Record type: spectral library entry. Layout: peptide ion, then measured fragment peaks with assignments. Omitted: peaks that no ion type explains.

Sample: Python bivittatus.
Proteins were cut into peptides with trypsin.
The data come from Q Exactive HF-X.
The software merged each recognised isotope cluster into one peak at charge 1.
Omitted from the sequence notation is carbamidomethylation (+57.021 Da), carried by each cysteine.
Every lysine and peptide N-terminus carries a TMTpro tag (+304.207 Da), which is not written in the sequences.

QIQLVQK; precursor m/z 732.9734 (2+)
242.150 8 internal IQ
305.214 34 whole tag
341.218 3 internal QLV
355.234 5 internal IQL
405.278 20 a1
433.273 100 b1
451.320 53 y1
518.362 15 a2
546.357 44 b2
561.369 7 y2-H2O
562.351 18 y2-NH3
579.379 51 y2
646.421 9 a3
674.416 79 b3
678.447 41 y3
759.504 12 a4
770.472 3 b4-NH3
787.500 67 b4
791.531 28 y4
858.572 7 a5
869.542 3 b5-NH3
886.568 55 b5
902.563 7 y5-NH3
919.589 18 y5
1014.626 19 b6
1032.677 18 y6
1464.939 95 parent
Probability: 0.99

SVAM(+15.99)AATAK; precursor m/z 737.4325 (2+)
305.214 22 whole tag
364.252 4 a1
392.246 26 b1
451.320 30 y1
463.320 17 a2
473.305 4 b2-H2O
491.315 18 b2
522.357 18 y2
562.352 22 b3
606.378 4 y3-NH3
623.405 20 y3
645.389 14 b4-CH4SO
694.442 15 y4
709.386 8 b4
716.425 12 b5-CH4SO
765.479 14 y5
780.424 6 b5
787.464 13 b6-CH4SO
848.516 11 y6-CH4SO
851.462 7 b6
888.513 10 b7-CH4SO
919.554 14 y7-CH4SO
952.507 6 b7
959.547 4 b8-CH4SO
983.551 4 y7
1018.622 6 y8-CH4SO
1023.546 4 b8
1473.854 100 parent
Probability: 0.99

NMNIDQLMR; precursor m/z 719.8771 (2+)
158.092 7 y1-NH3
175.119 32 y1
289.133 9 y2-NH3
305.215 18 whole tag
306.160 4 y2
357.177 4 internal IDQ
419.260 9 b1
529.292 6 y4-H2O
530.275 6 y4-NH3
547.303 83 y4
550.298 7 b2
662.331 5 y5
664.341 19 b3
775.415 4 y6
777.424 7 b4
872.428 3 y7-NH3
889.458 5 y7
892.453 23 b5
1020.506 16 b6
1133.595 4 b7
1438.745 100 parent
Probability: 0.99

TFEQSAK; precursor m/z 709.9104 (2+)
305.215 14 whole tag
378.267 3 a1
406.262 14 b1
451.320 18 y1
522.357 10 y2
525.336 2 a2
535.320 1 b2-H2O
553.331 6 b2
609.390 15 y3
654.378 3 a3
682.373 15 b3
719.440 1 y4-H2O
720.422 4 y4-NH3
737.448 8 y4
782.437 3 a4
810.432 14 b4
848.479 1 y5-H2O
866.493 6 y5
869.469 2 a5
879.453 2 b5-H2O
897.465 10 b5
940.507 2 a6
950.491 4 b6-H2O
968.501 8 b6
1013.560 8 y6
1418.816 100 parent
Probability: 0.99